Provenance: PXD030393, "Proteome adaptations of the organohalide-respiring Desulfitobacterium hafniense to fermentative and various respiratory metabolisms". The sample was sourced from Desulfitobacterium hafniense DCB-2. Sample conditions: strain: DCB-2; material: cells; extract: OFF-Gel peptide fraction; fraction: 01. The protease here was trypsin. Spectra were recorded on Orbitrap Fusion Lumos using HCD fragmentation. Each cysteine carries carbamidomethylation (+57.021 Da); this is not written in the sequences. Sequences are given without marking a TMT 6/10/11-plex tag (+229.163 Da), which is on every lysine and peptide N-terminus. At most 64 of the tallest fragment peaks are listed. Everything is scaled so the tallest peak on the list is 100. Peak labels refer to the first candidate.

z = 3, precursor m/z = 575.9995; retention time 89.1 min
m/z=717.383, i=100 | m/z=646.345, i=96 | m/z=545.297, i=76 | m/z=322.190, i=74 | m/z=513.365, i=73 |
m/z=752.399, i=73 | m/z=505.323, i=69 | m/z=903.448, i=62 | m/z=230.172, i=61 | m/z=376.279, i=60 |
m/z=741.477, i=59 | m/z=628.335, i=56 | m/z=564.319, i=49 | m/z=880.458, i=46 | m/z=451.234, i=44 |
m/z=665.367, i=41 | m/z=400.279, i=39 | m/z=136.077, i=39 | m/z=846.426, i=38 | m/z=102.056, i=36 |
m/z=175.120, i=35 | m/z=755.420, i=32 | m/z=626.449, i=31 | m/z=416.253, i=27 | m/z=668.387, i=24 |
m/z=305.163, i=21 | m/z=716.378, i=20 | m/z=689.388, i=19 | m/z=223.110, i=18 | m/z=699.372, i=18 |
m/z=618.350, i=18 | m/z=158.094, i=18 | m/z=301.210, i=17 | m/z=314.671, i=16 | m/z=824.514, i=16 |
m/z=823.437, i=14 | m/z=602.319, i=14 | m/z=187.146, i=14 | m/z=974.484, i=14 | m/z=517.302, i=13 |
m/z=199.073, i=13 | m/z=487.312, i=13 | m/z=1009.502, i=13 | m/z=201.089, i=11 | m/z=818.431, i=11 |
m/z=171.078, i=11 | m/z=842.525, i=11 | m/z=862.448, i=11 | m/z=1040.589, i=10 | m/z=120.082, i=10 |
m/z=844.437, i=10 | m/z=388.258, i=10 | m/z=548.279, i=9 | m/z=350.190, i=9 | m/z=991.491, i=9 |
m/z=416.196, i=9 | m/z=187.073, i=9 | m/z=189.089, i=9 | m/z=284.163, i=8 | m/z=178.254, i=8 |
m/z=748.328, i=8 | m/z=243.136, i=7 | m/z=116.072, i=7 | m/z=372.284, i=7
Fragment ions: y1 (376.279); y2 (505.323); y3 (668.387); y4 (755.420); b1 (301.210); b2 (400.279); b3 (513.365); b4 (626.449); b5 (741.477); b6 (842.525); y2-H2O (487.312); b6-H2O (824.514); b8-H2O (1040.589); a2 (372.284); imm. E (102.056); imm. Y (136.077); intact tag (230.172)
Rank 1: AVLLDTESYEK
Match confidence: very high
Alternative assignments: n/a
Mods: only the fixed ones
Formula: C72[13C]8H130N14[15N]2O25
Calculated monoisotopic mass: 1724.9602 Da
Bonds covered: 10 of 10
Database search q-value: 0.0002
Taxon: Desulfitobacterium hafniense
Observed mass: 1724.977 Da
Stretches of unproven order: none
Another precursor seems to contribute: WETAEGASTIEFR (3+), giving y1 (175.120); y2 (322.190); y3 (451.234); b2 (545.297); y4 (564.319); b3 (646.345); y5 (665.367); b4 (717.383); y6 (752.399); y7 (823.437); b5 (846.426); y8 (880.458); b6 (903.448); b7 (974.484); y9 (1009.502)